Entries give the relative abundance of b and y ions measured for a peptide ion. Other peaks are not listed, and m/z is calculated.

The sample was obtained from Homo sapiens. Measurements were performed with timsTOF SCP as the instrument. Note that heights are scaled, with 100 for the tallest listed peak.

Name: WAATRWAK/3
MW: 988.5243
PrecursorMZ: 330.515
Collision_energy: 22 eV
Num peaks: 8
218.150 92 y2
331.193 94 y5 2+
366.711 71 y6 2+
402.230 85 y7 2+
404.229 50 y3
586.310 90 b5
661.378 83 y5
732.415 100 y6

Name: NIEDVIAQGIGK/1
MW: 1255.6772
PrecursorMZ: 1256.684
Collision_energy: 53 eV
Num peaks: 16
357.177 70 b3
374.240 65 y4
472.204 50 b4
502.298 77 y5
571.272 67 b5
573.336 100 y6
684.356 45 b6
686.420 66 y7
755.393 73 b7
785.488 57 y8
883.452 74 b8
900.515 30 y9
940.473 36 b9
1029.557 20 y10
1053.557 48 b10
1110.579 34 b11

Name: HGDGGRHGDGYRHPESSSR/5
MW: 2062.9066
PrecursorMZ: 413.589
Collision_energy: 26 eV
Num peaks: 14
262.151 49 y2
310.115 16 b3
331.659 100 y6 2+
349.183 63 y3
436.215 64 y4
445.187 60 b9 2+
473.697 61 b10 2+
555.229 88 b11 2+
565.258 82 y5
580.259 37 b6
633.280 64 b12 2+
662.310 50 y6
799.369 12 y7
889.366 23 b9

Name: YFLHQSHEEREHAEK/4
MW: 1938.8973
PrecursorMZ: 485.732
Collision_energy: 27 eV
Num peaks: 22
276.155 47 y2
311.139 38 b2
347.193 45 y3
449.723 100 y7 2+
457.219 45 b7 2+
484.251 45 y4
514.244 65 y8 2+
561.282 38 b4
582.773 57 y9 2+
586.262 35 b9 2+
613.294 28 y5
626.289 71 y10 2+
689.341 45 b5
690.319 80 y11 2+
758.848 67 y12 2+
769.395 41 y6
776.373 29 b6
815.390 63 y13 2+
897.403 17 b14 2+
898.438 22 y7
1027.480 37 y8
1164.539 19 y9

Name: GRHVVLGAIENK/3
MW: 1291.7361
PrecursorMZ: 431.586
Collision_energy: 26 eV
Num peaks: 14
261.156 76 y2
351.189 84 b3
390.198 100 y3
422.250 99 y8 2+
450.257 90 b4
503.282 80 y4
549.326 88 b5
574.320 60 y5
618.365 43 y11 2+
631.341 73 y6
662.410 81 b6
719.431 34 b7
744.425 76 y7
790.468 56 b8

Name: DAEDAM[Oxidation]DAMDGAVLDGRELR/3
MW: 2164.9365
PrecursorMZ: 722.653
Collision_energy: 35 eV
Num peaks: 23
288.203 58 y2
315.688 93 y5 2+
316.114 32 b3
373.201 56 y6 2+
429.743 64 y7 2+
431.141 56 b4
479.277 72 y8 2+
502.178 58 b5
514.796 43 y9 2+
543.307 72 y10 2+
600.820 53 y11 2+
630.368 55 y5
649.213 82 b6
666.340 63 y12 2+
701.859 48 y13 2+
759.372 30 y14 2+
832.890 100 y15 2+
835.277 17 b8
868.409 54 y16 2+
875.356 51 b17 2+
925.922 44 y17 2+
990.443 19 y18 2+
1085.606 14 y10